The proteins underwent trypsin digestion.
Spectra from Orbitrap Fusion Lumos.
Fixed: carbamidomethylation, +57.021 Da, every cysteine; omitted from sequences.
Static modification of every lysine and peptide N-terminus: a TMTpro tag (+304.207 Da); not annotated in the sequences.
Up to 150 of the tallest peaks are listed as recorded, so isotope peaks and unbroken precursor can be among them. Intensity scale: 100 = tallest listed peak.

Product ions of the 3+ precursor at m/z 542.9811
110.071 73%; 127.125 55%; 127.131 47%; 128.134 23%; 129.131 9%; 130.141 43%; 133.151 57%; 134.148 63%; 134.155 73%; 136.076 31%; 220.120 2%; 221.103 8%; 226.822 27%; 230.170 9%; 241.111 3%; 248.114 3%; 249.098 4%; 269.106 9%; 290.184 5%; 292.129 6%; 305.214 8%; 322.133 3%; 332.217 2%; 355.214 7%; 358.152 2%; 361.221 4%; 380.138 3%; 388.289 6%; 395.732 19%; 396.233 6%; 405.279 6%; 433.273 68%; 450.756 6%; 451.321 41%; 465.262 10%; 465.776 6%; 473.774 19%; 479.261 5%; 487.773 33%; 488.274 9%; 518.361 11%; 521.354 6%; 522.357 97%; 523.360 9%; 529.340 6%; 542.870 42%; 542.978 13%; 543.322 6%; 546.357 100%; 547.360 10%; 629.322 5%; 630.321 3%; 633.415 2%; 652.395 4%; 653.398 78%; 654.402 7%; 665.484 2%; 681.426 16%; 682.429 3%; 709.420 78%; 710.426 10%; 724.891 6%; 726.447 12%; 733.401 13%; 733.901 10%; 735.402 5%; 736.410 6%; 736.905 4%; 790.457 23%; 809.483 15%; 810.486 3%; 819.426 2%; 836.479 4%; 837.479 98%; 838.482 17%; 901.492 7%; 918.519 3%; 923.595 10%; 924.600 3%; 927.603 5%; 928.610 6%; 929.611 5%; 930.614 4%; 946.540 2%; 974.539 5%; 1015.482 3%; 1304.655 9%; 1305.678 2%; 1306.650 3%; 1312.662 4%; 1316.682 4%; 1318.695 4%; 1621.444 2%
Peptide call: QLYQHMAK
Confidence: firm
Calculated mass: 1625.9209 Da; Intensity explained: 80%; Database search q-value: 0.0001; Residues whose order the peaks leave open: none
Annotated peaks: 110.071 (imm(H)); 127.125 (reporter); 127.131 (reporter); 128.134 (reporter); 129.131 (reporter); 130.141 (reporter); 133.151 (reporter); 134.148 (reporter); 134.155 (reporter); 136.076 (imm(Y)); 241.111 (int. HM-CO); 269.106 (int. HM); 292.129 (int. YQ); 305.214 (intact tag); 395.732 (y4^2+); 396.233 (y4^2+ isotope); 405.279 (a1); 433.273 (b1); 451.321 (y1); 479.261 (b5-NH3^2+); 487.773 (b5^2+); 488.274 (b5^2+ isotope); 518.361 (a2); 522.357 (y2); 523.360 (y2 isotope); 542.978 (precursor^3+); 546.357 (b2); 547.360 (b2 isotope); 653.398 (y3); 654.402 (y3 isotope); 681.426 (a3); 682.429 (a3 isotope); 709.420 (b3); 710.426 (b3 isotope); 790.457 (y4); 809.483 (a4); 810.486 (a4 isotope); 837.479 (b4); 838.482 (b4 isotope); 901.492 (y5-NH3); 918.519 (y5); 946.540 (a5); 974.539 (b5)